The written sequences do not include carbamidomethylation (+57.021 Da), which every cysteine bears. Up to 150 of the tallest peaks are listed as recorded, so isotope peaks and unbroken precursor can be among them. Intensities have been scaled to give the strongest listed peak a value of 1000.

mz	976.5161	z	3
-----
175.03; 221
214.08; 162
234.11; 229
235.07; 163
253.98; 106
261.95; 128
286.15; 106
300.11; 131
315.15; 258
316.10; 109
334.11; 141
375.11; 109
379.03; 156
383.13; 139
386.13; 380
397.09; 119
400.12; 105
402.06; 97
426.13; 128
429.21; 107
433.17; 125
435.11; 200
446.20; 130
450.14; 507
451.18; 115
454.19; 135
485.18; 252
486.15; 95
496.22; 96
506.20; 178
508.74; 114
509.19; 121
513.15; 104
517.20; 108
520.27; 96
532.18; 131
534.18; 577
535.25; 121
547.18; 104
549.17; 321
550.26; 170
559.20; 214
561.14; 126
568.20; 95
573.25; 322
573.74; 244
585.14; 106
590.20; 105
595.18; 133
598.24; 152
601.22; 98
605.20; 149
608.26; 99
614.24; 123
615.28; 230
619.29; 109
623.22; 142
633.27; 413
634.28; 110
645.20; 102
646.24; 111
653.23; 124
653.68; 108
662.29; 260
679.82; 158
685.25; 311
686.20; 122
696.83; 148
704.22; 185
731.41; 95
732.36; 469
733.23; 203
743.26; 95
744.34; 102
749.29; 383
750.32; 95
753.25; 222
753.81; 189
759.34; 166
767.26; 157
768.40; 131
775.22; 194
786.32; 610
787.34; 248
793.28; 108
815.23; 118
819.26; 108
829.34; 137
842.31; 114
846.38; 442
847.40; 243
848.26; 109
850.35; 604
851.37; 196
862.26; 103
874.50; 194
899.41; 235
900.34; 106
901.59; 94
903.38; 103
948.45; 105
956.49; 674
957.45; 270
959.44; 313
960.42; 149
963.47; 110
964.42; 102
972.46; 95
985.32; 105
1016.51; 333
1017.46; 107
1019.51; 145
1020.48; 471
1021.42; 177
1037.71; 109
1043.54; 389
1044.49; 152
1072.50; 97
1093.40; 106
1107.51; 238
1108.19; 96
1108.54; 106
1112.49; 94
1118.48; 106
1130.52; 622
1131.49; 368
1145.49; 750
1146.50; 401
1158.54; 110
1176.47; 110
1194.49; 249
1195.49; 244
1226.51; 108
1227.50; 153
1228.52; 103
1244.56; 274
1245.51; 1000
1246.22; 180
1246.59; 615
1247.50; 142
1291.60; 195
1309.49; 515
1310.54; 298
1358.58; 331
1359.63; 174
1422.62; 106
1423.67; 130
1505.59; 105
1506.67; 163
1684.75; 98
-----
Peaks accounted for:
175.03,y1
379.03,y3
450.14,y4
549.17,y5
662.29,y6
749.29,y7
850.35,y8
963.47,y9
1020.48,y10
1107.51,y11
1194.49,y12
1309.49,y13
1422.62,y14
842.31,y16++
956.49,y18++
435.11,b4
534.18,b5
633.27,b6
732.36,b7
846.38,b8
959.44,b9
1016.51,b10
508.74,b10++
1145.49,b11
573.25,b11++
1244.56,b12
1358.58,b13
679.82,b13++
753.25,b14++
532.18,y5-NH3
645.20,y6-NH3
1176.47,y12-H2O
615.28,b6-H2O
829.34,b8-NH3
506.20,a5
451.18,y4 isotope
535.25,b5 isotope
634.28,b6 isotope
733.23,b7 isotope
750.32,y7 isotope
847.40,b8 isotope
851.37,y8 isotope
960.42,b9 isotope
1017.46,b10 isotope
1021.42,y10 isotope
1146.50,b11 isotope
1310.54,y13 isotope
1359.63,b13 isotope
Putative peptide: LSPHVVVNLGEVNFIDSSGLTSLVAGM(+15.99)R [99%]
Theoretical neutral mass: 2926.5222 Da | Error: +1.4 ppm | Intensity explained: 44% | Bonds covered: 23 of 27 | From protein: Anti-sigma factor antagonist (Tery_1167, Q116P6) | Residues: 46-73 | Organism: Trichodesmium erythraeum | Stretches of unproven order: L1-H4, G26-M27

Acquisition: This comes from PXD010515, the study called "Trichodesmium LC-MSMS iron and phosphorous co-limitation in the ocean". The sample material stems from Trichodesmium erythraeum IMS101. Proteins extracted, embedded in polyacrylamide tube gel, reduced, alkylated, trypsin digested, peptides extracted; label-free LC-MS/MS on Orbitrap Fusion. Cleaved with trypsin. Tandem mass spectra were obtained on Orbitrap Fusion. The fragment scans are low resolution (about ±0.5 m/z).